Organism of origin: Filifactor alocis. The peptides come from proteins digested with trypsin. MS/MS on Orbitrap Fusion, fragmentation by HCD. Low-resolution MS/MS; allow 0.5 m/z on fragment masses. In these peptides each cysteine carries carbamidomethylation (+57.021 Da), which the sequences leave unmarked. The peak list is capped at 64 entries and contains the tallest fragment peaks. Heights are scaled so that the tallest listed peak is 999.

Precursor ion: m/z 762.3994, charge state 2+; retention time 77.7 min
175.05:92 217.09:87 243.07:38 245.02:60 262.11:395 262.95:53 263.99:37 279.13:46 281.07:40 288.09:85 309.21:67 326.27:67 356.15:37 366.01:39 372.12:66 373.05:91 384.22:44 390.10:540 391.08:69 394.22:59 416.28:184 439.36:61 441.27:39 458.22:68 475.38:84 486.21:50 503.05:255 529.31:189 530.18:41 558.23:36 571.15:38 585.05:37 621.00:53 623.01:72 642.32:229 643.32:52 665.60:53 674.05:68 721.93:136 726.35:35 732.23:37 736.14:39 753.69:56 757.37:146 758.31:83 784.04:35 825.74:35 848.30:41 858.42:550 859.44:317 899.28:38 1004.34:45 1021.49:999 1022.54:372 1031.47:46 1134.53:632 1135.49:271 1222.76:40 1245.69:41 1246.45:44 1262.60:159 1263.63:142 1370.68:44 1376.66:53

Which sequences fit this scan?
M[Oxidation]NQLYTDIIQIR (near certain, 99%)

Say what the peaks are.
175.05 is y1; 245.02 is b2-NH3; 262.11 is b2; 288.09 is y2; 372.12 is b3-H2O; 373.05 is b3-NH3; 390.10 is b3; 391.08 is b3 M+1; 416.28 is y3; 486.21 is b4-NH3; 503.05 is b4; 529.31 is y4; 530.18 is y4 M+1; 642.32 is y5; 643.32 is y5 M+1; 757.37 is y6; 758.31 is y6 M+1; 858.42 is y7; 859.44 is y7 M+1; 1021.49 is y8; 1022.54 is y8 M+1; 1134.53 is y9; 1135.49 is y9 M+1; 1245.69 is y10-NH3; 1262.60 is y10; 1263.63 is y10 M+1; 1376.66 is y11

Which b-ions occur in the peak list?
b2, b3 and b4.

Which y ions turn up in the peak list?
y1, y2, y3, y4, y5, y6, y7, y8, y9, y10 and y11.